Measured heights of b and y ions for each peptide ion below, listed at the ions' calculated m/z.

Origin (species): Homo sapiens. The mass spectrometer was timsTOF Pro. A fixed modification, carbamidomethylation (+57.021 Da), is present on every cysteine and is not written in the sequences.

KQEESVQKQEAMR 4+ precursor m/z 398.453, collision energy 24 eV
989.520=22 "y8"
890.451=12 "y7"
829.405=35 "b7"
762.393=55 "y6"
701.346=50 "b6"
634.298=76 "y5"
603.301=74 "y10^2"
602.278=36 "b5"
515.246=46 "b4"
506.239=49 "y4"
495.263=62 "y8^2"
445.729=36 "y7^2"
386.203=86 "b3"
381.700=100 "y6^2"
377.197=74 "y3"
306.159=58 "y2"

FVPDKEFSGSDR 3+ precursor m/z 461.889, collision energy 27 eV
1040.464=51 "y9"
925.437=28 "y8"
797.342=44 "y7"
716.361=39 "b6"
668.300=72 "y6"
569.262=30 "y10^2"
521.231=32 "y5"
520.736=51 "y9^2"
463.222=37 "y8^2"
459.224=100 "b4"
434.199=37 "y4"
377.178=56 "y3"

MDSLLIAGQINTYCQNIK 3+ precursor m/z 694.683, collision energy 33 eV
1153.567=69 "y9"
926.440=100 "y7"
825.392=61 "y6"
705.346=92 "y12^2"
673.359=67 "b6"
662.329=83 "y5"
447.191=14 "b4"

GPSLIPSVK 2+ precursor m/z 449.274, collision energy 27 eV
743.466=32 "y7"
656.434=28 "y6"
543.350=31 "y5"
468.282=40 "b5"
430.266=100 "y4"
355.198=35 "b4"
333.213=33 "y3"
246.181=19 "y2"
242.114=31 "b3"

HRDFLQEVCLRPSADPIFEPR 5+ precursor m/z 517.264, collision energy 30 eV
961.471=32 "b16^2"
926.448=49 "b7"
912.944=33 "b15^2"
855.431=26 "b14^2"
819.912=36 "b13^2"
797.405=25 "b6"
758.420=21 "y6"
727.870=22 "b11^2"
669.347=35 "b5"
661.367=16 "y5"
556.263=22 "b4"
548.283=100 "y4"
463.728=40 "b7^2"
409.194=37 "b3"
401.214=43 "y3"
399.206=41 "b6^2"
272.172=44 "y2"

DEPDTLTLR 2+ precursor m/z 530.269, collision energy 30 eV
815.462=53 "y7"
718.409=82 "y6"
603.382=100 "y5"
502.335=50 "y4"
389.251=40 "y3"
245.077=35 "b2"

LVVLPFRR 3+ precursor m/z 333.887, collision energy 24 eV
787.494=74 "y6"
688.425=61 "y5"
575.341=67 "y4"
478.288=100 "y3"
394.250=54 "y6^2"
288.174=96 "y4^2"

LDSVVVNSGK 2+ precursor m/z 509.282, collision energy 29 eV
904.473=60 "y9"
789.446=100 "y8"
702.414=78 "y7"
603.346=37 "y6"
514.287=57 "b5"
504.278=74 "y5"

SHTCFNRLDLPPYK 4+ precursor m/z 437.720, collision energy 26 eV
1131.500=24 "b9"
566.254=87 "b9^2"
504.282=75 "y4"
486.177=35 "b4"
407.229=19 "y3"
310.176=42 "y2"
225.098=100 "b2"

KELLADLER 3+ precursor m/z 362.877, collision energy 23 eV
716.394=31 "y6"
603.310=55 "y5"
555.350=34 "b5"
532.273=44 "y4"
484.313=31 "b4"
417.246=95 "y3"
371.229=32 "b3"
304.162=43 "y2"
209.126=100 "y3^2"